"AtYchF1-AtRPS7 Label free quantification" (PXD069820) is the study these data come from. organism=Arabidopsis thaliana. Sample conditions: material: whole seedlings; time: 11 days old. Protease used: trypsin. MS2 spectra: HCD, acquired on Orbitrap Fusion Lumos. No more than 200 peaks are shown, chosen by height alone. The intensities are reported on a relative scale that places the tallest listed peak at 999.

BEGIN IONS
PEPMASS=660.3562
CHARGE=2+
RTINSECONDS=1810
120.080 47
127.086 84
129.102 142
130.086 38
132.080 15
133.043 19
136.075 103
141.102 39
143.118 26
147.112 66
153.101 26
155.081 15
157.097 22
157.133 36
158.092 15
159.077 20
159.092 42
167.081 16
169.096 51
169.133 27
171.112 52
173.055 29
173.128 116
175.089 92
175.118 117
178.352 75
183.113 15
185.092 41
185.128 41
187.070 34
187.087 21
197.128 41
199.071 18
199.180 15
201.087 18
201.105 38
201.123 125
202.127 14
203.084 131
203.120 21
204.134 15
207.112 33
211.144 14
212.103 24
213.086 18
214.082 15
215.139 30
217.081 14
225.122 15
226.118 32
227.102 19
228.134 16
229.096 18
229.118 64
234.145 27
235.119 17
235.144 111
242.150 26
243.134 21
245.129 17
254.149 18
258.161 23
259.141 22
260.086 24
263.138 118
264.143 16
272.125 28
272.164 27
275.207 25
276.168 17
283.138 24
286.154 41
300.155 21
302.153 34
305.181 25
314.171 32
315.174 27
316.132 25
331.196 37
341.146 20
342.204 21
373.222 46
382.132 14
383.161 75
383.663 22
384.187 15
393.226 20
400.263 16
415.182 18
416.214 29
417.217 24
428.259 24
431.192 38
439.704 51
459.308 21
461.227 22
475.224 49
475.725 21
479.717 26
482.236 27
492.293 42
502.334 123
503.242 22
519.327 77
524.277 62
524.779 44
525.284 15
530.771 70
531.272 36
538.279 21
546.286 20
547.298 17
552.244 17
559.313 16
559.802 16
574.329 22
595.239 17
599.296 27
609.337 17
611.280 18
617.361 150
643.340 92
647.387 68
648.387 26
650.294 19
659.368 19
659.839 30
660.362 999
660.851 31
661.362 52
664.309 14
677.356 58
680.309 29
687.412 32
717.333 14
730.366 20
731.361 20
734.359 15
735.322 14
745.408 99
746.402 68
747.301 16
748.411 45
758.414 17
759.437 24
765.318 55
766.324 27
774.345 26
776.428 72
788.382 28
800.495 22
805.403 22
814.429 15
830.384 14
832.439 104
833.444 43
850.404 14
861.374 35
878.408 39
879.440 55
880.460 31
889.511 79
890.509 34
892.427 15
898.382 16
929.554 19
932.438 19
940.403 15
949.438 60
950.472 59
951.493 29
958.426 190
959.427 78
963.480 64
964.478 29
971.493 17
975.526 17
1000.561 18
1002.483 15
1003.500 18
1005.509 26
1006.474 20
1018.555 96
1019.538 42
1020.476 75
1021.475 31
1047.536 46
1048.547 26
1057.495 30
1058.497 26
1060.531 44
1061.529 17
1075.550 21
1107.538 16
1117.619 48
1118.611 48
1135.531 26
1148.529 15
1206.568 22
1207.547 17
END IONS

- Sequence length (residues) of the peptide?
  It contains 12 residues.

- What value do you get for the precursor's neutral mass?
  The m/z less the proton mass (1.00728), all multiplied by 2, is 1318.698 Da.

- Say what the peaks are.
  129.10,y1-H2O
203.08,b2
1018.56,y9
175.09,a2
889.51,y8
519.33,y4
776.43,y7
647.39,y6
147.11,y1
1117.62,y10
120.08,F immonium
130.09,y1-NH3
431.19,b4
890.51,y8 isotope
302.15,b3
648.39,y6 isotope
275.21,y2
758.41,y7-H2O
559.31,y10 2+

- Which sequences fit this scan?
  AMVELEGAPFKK - high

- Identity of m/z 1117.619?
  The annotation at m/z 1117.619 is y10, which stands for the last 10 residues (VELEGAPFKK), charge 1+.